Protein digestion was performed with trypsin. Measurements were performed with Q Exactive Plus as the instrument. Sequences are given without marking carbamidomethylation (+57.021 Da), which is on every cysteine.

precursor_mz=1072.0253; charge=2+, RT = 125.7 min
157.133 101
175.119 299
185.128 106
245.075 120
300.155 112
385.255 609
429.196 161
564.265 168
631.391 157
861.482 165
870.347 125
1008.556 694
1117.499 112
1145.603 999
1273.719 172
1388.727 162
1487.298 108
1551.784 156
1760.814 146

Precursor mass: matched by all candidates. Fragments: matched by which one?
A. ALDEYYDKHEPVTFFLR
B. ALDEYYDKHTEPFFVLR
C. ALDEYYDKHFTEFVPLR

C fits best. Compare the matched b and y ions: 10 for A, 10 for B and 12 for C.

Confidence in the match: 0.99
Fragment annotation: 157.133 = a2, 175.119 = y1, 185.128 = b2, 245.075 = internal DE, 300.155 = b3, 385.255 = y3, 429.196 = b4, 631.391 = y5, 861.482 = y7, 870.347 = b7, 1008.556 = y8, 1117.499 = b9-H2O, 1145.603 = y9, 1388.727 = y11, 1551.784 = y12